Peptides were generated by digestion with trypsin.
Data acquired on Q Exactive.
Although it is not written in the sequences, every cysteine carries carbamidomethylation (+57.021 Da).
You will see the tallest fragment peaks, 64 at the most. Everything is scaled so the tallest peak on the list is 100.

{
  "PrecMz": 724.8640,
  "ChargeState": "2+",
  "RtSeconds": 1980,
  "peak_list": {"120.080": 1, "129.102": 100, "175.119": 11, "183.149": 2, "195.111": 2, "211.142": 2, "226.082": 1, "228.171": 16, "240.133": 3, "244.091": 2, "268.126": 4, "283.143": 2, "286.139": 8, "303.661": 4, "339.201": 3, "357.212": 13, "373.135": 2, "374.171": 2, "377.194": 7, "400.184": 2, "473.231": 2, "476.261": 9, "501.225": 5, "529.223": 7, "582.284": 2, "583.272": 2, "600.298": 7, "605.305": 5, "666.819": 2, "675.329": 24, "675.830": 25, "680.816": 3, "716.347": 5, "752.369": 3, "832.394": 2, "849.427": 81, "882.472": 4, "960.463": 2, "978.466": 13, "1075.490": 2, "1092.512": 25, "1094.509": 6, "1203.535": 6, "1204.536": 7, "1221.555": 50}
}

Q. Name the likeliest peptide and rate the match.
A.
* VKENEPFEVAMR (secure)

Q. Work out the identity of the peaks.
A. 849.427 (y7+), 1221.555 (y10+), 675.830 (y11++ M+1), 1092.512 (y9+), 675.329 (y11++), 228.171 (b2+), 978.466 (y8+), 357.212 (b3+), 175.119 (y1+), 476.261 (y4+), 600.298 (b5+), 377.194 (y3+), 1204.536 (y10-NH3+), 1203.535 (y10-H2O+), 716.347 (p-NH3++), 605.305 (y5+), 339.201 (b3-H2O+), 752.369 (y6+), 583.272 (b5-NH3+), 373.135 (int ENE), 832.394 (y7-NH3+), 666.819 (y11-NH3++), 960.463 (y8-H2O+), 1075.490 (y9-NH3+), 244.091 (int EN), 374.171 (int EPF), 582.284 (b5-H2O+), 211.142 (b2-NH3+), 226.082 (int EN-H2O), 120.080 (Imm-F)